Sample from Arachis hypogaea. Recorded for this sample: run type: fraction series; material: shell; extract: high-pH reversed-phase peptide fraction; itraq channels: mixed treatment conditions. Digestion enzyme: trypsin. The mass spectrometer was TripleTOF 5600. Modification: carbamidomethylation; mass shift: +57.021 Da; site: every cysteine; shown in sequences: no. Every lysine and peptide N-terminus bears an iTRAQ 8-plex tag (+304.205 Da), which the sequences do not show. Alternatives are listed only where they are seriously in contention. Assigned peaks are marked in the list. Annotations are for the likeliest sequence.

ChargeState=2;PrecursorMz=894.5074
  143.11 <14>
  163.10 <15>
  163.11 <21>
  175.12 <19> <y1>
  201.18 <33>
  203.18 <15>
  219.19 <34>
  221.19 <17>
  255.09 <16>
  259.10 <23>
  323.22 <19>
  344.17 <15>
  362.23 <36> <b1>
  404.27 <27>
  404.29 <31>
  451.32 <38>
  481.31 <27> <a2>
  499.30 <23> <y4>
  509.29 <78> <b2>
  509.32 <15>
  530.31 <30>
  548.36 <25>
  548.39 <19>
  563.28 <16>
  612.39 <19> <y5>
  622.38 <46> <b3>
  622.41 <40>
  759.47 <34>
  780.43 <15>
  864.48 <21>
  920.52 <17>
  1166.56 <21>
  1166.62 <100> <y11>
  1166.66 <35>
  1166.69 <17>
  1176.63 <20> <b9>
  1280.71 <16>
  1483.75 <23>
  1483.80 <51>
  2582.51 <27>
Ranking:
* GFLPSGPSEIPVQR | 0.90
Modifications: only the fixed ones
Formula: C74[13C]7H130N21[15N]O23
Theoretical neutral mass: 1786.9884 Da
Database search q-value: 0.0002
Observed mass: 1787.000 Da